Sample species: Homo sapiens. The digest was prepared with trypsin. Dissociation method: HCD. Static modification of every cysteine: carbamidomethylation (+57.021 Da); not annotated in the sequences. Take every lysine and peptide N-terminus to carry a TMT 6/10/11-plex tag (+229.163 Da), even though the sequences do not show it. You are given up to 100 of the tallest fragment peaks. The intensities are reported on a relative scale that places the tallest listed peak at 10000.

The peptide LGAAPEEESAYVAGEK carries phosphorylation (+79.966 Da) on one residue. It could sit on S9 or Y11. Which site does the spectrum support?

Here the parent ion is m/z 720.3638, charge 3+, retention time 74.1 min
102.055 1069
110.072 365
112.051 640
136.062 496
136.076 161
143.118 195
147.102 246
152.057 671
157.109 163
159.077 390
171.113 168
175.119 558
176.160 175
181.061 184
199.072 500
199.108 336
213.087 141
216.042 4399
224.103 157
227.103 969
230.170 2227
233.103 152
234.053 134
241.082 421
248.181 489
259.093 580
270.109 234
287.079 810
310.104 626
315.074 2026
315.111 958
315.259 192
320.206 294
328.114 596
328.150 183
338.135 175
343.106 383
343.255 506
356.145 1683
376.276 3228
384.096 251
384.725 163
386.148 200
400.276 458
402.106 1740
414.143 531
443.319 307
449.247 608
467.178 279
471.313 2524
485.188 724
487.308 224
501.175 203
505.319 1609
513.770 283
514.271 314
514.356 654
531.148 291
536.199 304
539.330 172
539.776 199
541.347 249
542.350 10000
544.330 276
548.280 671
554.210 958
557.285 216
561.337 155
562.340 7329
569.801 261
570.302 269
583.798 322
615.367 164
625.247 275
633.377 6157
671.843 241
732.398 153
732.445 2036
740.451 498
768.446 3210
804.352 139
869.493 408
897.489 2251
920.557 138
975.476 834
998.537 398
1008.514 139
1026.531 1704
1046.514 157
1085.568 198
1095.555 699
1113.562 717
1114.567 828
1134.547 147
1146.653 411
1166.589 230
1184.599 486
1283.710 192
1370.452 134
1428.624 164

Supporting ion data: y6 at 975.476, b9 at 1113.562 and b10 at 1184.599. Fit: Y11, not S9. Y11 is the site: LGAAPEEESAY(+79.97)VAGEK.

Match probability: 99%
Fragment matches: 102.055 immonium E, 136.076 immonium Y, 143.118 internal VA-28, 159.077 internal SA, 171.113 internal VA, 199.108 internal PE-28, 216.042 immonium Y(ph), 227.103 internal PE, 230.170 intact tag, 241.082 internal EE-18, 259.093 internal EE, 287.079 internal AY(+79.97)-28, 315.074 internal AY(+79.97), 315.111 internal Y(+79.97)V-28, 315.259 a1, 338.135 internal PEE-18, 343.106 internal Y(+79.97)V, 343.255 b1, 356.145 internal PEE, 376.276 y1, 384.096 internal SAY(+79.97)-18, 400.276 b2, 402.106 internal SAY(+79.97), 414.143 internal AY(+79.97)V, 443.319 a3, 471.313 b3, 485.188 internal PEEE, 487.308 y2-18, 501.175 internal SAY(+79.97)V, 505.319 y2, 514.356 a4, 531.148 internal ESAY(+79.97), 542.350 b4, 544.330 y3-18, 562.340 y3, 615.367 y4-18, 633.377 y4, 732.445 y5, 740.451 a6, 768.446 b6, 869.493 a7, 897.489 b7, 975.476 y6, 998.537 a8, 1008.514 b8-18, 1026.531 b8, 1046.514 y7, 1085.568 a9, 1095.555 b9-18, 1113.562 b9, 1114.567 b9 iso1, 1166.589 b10-18, 1184.599 b10